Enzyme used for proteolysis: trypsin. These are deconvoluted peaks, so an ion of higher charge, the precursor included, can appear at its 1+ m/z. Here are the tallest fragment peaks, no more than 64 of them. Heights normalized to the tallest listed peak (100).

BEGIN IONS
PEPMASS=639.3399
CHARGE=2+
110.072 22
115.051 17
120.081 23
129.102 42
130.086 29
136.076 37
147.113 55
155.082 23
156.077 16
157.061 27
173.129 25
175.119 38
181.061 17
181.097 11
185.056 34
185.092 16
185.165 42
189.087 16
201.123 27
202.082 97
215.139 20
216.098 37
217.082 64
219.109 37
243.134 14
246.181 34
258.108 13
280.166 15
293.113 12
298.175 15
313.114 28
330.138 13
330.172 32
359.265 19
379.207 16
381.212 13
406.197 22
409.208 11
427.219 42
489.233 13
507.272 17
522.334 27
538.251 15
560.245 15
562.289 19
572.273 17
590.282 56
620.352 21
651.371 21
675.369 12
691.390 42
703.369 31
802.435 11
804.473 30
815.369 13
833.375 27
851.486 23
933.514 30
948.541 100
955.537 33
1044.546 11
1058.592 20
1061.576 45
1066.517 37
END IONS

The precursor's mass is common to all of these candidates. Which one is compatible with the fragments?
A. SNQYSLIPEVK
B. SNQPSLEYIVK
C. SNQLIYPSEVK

B

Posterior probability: 0.99
Peaks accounted for:
147.113  y1
246.181  y2
359.265  y3
522.334  y4
651.371  y5
851.486  y7
948.541  y8
202.082  b2
330.138  b3
129.102  y1-H2O
130.086  y1-NH3
1058.592  y9-H2O
185.056  b2-NH3
313.114  b3-NH3
280.166  internal-PSL-H2O
298.175  internal-PSL
406.197  internal-LEY
427.219  internal-PSLE
590.282  internal-PSLEY
703.369  internal-PSLEYI
136.076  Y immonium